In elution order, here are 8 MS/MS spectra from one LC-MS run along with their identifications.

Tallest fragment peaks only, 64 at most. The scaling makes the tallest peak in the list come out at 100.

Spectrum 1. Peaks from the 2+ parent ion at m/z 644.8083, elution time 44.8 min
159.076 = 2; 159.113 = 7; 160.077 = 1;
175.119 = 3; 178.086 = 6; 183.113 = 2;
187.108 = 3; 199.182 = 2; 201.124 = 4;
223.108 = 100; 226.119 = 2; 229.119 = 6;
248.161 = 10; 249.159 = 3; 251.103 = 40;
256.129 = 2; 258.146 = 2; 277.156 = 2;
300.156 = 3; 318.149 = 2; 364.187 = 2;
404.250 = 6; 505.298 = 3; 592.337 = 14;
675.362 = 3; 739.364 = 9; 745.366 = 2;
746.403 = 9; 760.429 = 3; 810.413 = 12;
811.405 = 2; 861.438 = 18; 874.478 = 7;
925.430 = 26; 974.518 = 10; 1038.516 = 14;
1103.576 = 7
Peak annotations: 248.161 y2 | 404.250 y4 | 505.298 y5 | 592.337 y6 | 739.364 y7 | 925.430 y9 | 1038.516 y10 | 251.103 b2 | 364.187 b3 | 746.403 y8-CH4SO | 861.438 y9-CH4SO | 974.518 y10-CH4SO | 223.108 a2 | 159.076 internal-TG | 183.113 internal-VT-H2O | 201.124 internal-VT | 229.119 internal-LD | 249.159 internal-YL-CO | 258.146 internal-TGV | 277.156 internal-YL | 300.156 internal-LDA
Peptide: SYLDAM[Oxidation]STGVTK (0.99)
Share of listed intensity explained: 82% | Residues the ladder does not order: S1-Y2, D4-A5, G9-V10, T11-K12

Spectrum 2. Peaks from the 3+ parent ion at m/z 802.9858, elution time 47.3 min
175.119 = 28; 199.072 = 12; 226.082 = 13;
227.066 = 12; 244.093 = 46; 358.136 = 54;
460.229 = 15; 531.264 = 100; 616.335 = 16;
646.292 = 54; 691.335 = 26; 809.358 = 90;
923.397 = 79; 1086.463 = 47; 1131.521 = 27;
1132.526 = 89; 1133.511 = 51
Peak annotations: 175.119 y1 | 460.229 y4 | 531.264 y5 | 646.292 y6 | 809.358 y7 | 923.397 y8 | 1086.463 y9 | 227.066 b2-H2O | 244.093 internal-QD | 358.136 internal-NQD
Peptide: EDANDANANQDYYNYDANGNR (0.90)
Share of listed intensity explained: 69% | Residues the ladder does not order: E1-Y12, N18-N20

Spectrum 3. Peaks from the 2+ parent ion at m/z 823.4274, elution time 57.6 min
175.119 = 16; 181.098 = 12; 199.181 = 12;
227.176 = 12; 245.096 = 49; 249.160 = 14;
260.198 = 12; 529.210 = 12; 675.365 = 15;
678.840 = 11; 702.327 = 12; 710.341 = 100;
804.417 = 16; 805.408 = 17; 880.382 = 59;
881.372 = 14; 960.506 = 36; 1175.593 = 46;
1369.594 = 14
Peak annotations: 260.198 y2 | 675.365 y7 | 804.417 y8 | 960.506 y10 | 1175.593 y12 | 710.341 y14++ | 227.176 b2 | 199.181 a2 | 245.096 internal-PM[Oxidation]
Peptide: ILPM[Oxidation]NTGVEGGETAIK (0.90)
Share of listed intensity explained: 62% | Residues the ladder does not order: P3-M4, N5-T6, G7-V8, G10-A14, I15-K16

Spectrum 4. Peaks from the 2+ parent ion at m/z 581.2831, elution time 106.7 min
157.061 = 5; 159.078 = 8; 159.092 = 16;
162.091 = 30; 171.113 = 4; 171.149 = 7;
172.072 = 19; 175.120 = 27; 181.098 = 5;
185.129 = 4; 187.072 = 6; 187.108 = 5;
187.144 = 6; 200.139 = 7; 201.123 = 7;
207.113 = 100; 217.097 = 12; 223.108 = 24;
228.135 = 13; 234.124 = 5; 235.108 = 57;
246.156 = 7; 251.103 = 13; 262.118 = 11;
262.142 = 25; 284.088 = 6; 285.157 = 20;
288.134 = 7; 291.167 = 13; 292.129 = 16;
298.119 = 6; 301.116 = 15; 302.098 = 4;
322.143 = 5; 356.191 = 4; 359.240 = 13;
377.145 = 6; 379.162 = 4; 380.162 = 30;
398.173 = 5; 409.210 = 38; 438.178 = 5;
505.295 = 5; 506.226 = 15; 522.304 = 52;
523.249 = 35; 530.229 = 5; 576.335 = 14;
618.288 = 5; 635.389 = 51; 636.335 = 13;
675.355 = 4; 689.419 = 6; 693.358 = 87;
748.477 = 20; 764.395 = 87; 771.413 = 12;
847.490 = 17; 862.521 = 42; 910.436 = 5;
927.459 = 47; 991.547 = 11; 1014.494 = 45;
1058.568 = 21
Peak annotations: 262.142 y2 | 409.210 y3 | 523.249 y4 | 636.335 y5 | 693.358 y6 | 764.395 y7 | 927.459 y8 | 1014.494 y9 | 235.108 b2 | 398.173 b3 | 506.226 y4-NH3 | 675.355 y6-H2O | 910.436 y8-NH3 | 217.097 b2-H2O | 380.162 b3-H2O | 207.113 a2 | 171.113 internal-GL | 200.139 internal-LN-CO | 223.108 internal-SY-CO | 228.135 internal-LN | 234.124 internal-NF-CO | 251.103 internal-SY | 262.118 internal-NF | 285.157 internal-GLN | 292.129 internal-YAG | 322.143 internal-SYA | 356.191 internal-AGLN | 377.145 internal-NFD | 379.162 internal-SYAG
Peptide: FSYAGLNFDK (0.99)
Share of listed intensity explained: 60% | Residues the ladder does not order: D9-K10
Further peaks fit a co-eluting peptide: NGENLLYLAR [z=2] - 172.072 b2 | 175.120 y1 | 246.156 y2 | 301.116 b3 | 359.240 y3 | 522.304 y4 | 635.389 y5 | 748.477 y6 | 862.521 y7

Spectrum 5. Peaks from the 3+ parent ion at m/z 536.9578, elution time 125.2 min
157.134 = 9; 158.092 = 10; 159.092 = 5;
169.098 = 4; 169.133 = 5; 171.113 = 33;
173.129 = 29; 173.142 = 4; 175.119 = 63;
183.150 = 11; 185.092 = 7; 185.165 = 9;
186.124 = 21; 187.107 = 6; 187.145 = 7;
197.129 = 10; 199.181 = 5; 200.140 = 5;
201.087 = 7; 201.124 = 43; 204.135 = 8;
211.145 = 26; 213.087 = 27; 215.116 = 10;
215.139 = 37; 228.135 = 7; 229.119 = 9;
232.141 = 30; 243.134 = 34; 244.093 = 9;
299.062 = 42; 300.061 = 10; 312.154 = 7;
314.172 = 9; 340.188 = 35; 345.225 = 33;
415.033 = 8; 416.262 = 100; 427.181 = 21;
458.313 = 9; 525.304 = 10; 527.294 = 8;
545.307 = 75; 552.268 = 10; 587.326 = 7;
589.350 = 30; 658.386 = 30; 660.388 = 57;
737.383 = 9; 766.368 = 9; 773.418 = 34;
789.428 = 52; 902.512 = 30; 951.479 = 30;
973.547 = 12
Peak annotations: 175.119 y1 | 232.141 y2 | 345.225 y3 | 416.262 y4 | 545.307 y5 | 658.386 y6 | 773.418 y7 | 186.124 b2 | 525.304 b5 | 737.383 b7 | 951.479 b9 | 158.092 y1-NH3 | 215.116 y2-NH3 | 527.294 y5-H2O | 169.098 b2-NH3 | 183.150 internal-PL-CO | 185.092 internal-PD-CO | 201.087 internal-EA | 201.124 internal-DL-CO | 211.145 internal-PL | 213.087 internal-PD | 215.139 internal-LE-CO | 229.119 internal-DL | 243.134 internal-LE | 312.154 internal-PDV | 314.172 internal-LEA | 340.188 internal-PLE | 427.181 internal-PDVD | 552.268 internal-PLEPD
Peptide: GKPLEPDVDLEAIGR (0.99)
Share of listed intensity explained: 64% | Residues the ladder does not order: G1-K2, P3-E5, P6-D7
Further peaks fit a co-eluting peptide: VALEAMVLAR [z=2] - 171.113 b2 | 458.313 y4 | 589.350 y5 | 660.388 y6 | 789.428 y7 | 902.512 y8 | 973.547 y9

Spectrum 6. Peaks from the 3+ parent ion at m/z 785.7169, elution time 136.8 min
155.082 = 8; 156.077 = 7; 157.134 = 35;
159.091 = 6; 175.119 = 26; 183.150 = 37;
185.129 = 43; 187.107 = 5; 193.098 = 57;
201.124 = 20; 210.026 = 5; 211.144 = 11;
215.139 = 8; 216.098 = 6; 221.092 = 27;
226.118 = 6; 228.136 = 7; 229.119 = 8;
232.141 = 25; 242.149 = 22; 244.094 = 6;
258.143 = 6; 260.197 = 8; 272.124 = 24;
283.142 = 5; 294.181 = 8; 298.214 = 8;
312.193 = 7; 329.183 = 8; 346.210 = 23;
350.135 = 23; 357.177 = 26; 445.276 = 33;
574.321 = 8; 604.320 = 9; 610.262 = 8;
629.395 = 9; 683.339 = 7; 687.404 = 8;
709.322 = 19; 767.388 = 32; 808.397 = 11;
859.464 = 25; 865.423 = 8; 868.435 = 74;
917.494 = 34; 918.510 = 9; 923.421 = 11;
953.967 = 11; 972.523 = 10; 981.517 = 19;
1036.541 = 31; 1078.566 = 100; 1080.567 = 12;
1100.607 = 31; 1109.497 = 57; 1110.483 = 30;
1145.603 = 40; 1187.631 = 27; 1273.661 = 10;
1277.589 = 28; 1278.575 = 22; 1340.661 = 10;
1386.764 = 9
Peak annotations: 175.119 y1 | 604.320 y5 | 767.388 y6 | 868.435 y7 | 981.517 y8 | 1078.566 y9 | 610.262 b6 | 709.322 b7 | 808.397 b8 | 923.421 b9 | 1109.497 b11 | 1277.589 b13 | 226.118 internal-GPA | 294.181 internal-PIT-H2O | 312.193 internal-PIT
Peptide: AEQGSHVVDEGPAPITYMNALR (0.99)
Share of listed intensity explained: 33% | Residues the ladder does not order: A1-H6, E10-G11, P12-A13, M18-L21

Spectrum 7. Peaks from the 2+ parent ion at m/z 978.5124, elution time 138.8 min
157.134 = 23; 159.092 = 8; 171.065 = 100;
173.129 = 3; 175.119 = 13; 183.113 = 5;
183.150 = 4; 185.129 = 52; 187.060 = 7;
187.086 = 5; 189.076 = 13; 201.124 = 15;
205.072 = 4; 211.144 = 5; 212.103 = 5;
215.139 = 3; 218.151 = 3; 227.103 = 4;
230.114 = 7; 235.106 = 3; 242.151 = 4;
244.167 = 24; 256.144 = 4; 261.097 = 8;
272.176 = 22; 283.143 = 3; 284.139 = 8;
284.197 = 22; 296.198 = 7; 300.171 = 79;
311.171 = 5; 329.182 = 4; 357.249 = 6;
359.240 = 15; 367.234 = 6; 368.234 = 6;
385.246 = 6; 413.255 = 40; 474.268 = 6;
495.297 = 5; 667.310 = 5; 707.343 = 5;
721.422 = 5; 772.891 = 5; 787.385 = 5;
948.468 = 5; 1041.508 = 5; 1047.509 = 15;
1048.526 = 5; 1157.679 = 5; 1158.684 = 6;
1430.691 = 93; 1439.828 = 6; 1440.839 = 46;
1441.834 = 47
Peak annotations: 175.119 y1 | 359.240 y3 | 474.268 y4 | 1047.509 y10 | 1430.691 y14 | 300.171 b2 | 413.255 b3 | 272.176 a2 | 212.103 internal-TAG-H2O | 230.114 internal-TAG | 159.092 imm. W
Peptide: LWLLPNTAGSQTAEDAIR (0.90)
Share of listed intensity explained: 37% | Residues the ladder does not order: L1-W2, P5-A8, G9-E14, A16-I17

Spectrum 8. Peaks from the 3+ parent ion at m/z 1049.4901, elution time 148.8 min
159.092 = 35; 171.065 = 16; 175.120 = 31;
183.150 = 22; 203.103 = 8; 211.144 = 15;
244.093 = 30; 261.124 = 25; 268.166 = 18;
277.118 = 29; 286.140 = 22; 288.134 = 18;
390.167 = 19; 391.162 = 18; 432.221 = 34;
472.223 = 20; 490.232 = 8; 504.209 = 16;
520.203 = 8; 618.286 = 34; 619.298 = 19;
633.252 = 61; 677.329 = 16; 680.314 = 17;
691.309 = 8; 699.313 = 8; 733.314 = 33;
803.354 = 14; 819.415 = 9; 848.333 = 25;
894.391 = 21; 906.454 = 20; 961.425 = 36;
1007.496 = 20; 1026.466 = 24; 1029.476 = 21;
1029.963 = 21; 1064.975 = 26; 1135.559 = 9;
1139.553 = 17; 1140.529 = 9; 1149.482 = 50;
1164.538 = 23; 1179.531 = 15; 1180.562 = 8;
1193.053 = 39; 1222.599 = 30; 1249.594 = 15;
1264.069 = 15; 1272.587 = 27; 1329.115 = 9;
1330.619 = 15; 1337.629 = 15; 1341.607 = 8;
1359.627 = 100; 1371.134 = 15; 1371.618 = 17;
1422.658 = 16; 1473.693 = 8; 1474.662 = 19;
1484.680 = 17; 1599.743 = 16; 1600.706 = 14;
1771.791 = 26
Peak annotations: 175.120 y1 | 619.298 y5 | 819.415 y7 | 906.454 y8 | 1007.496 y9 | 1135.559 y10 | 1222.599 y11 | 1337.629 y12 | 1484.680 y13 | 1599.743 y14 | 1179.531 y21++ | 1272.587 y22++ | 203.103 b2 | 490.232 b4 | 1164.538 b20++ | 1329.115 b23++ | 1264.069 y22-NH3++ | 286.140 b3-H2O | 472.223 b4-H2O | 159.092 imm. W
Peptide: TTTWIWNLHADAHDFDSQTSSLEEVSR (0.99)
Share of listed intensity explained: 27% | Residues the ladder does not order: T3-W4, N7-H13, S21-L22, E24-S26

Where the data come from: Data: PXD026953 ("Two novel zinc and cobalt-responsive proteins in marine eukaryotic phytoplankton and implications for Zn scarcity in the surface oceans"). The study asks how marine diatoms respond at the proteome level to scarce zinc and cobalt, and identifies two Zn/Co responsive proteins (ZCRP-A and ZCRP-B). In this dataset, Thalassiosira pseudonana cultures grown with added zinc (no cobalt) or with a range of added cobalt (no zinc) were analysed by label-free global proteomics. Experimental condition: organism: Thalassiosira pseudonana; strain: CCMP1335; material: whole cells; treatment: cobalt added (no zinc); time: log phase; medium: EDTA-buffered trace metal seawater medium. Proteolysis: trypsin. MS/MS acquired on Q Exactive.